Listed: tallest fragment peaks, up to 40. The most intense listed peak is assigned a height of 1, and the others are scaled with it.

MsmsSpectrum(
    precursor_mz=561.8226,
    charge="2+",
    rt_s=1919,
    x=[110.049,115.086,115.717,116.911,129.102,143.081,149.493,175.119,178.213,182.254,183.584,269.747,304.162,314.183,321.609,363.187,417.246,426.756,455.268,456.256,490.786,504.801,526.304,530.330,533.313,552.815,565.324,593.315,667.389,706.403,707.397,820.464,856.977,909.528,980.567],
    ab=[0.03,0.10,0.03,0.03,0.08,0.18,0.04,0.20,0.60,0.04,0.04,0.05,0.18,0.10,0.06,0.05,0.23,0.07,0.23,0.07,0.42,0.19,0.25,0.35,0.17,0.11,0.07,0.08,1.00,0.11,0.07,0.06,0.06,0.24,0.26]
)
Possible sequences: {"AAAK[GG]HLIER": 0.99}
Mods: a diglycine remnant of ubiquitin on K4 | Molecular formula: C48H83N17O14 | Calculated monoisotopic mass: 1121.6305 Da | Cleavages seen: 8 of 8 | Species: Homo sapiens
Assignments: y1+ at 175.119, y2+ at 304.162, y3+ at 417.246, y4+ at 530.330, y5+ at 667.389, y6+ at 909.528, y6++ at 455.268, y7+ at 980.567, y7++ at 490.786, y8++ at 526.304, b2+ at 143.081, b4+ at 456.256, b5+ at 593.315, b6+ at 706.403, a2+ at 115.086, a5+ at 565.324, prec-H2O++ at 552.815, internal AK[GG] at 314.183

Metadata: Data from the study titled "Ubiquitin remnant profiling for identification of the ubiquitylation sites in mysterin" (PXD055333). The material is from Homo sapiens. Sample details: strain: HEK293T; material: cells; genotype: mysterin RING finger and ATPase mutant (H4014N/K2426A/K2775A) overexpression; extract: K-ε-GG ubiquitin remnant peptide enrichment. The protease used was trypsin. MS2 spectra: HCD, acquired on Orbitrap Fusion Lumos.